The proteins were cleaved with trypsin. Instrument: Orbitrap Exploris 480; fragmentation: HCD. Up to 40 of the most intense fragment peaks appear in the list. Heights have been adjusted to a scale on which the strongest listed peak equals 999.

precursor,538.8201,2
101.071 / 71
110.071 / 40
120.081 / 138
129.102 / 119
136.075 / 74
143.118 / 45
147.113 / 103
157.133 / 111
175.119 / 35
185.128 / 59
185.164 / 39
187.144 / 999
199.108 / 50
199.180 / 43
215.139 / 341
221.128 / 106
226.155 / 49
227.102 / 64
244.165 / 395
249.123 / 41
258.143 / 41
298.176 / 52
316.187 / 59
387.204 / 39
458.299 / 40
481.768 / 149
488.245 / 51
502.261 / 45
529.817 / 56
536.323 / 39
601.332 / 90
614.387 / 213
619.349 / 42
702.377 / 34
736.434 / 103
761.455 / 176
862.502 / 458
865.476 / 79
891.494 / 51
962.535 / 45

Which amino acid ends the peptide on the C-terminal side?
The residue is lysine (K).

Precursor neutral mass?
1075.626 Da, found by subtracting 1.00728 from the m/z and multiplying the difference by 2.

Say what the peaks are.
147.113: y1 | 244.165: y2 | 458.299: y4 | 614.387: y6 | 761.455: y7 | 862.502: y8 | 215.139: b2 | 316.187: b3 | 619.349: b6 | 129.102: y1-H2O | 226.155: y2-H2O | 298.176: b3-H2O | 502.261: b5-H2O | 601.332: b6-H2O | 702.377: b7-H2O | 187.144: a2 | 529.817: p-H2O²⁺ | 221.128: int. TF-CO | 249.123: int. TF | 258.143: int. GVT | 120.081: Imm-F

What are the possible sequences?
* TLTFGVTIPK	99%

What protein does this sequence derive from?
SusC/RagA family TonB-linked outer membrane protein (EAJ06_20580, A0A4Q5H6J5, Bacteroides intestinalis), residues 1052 to 1061 (other genes whose proteins hold it: 2).

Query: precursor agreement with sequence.
From the calculated m/z, 538.8211, an error of -1.9 ppm follows.

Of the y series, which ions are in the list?
y1, y2, y4, y6, y7 and y8.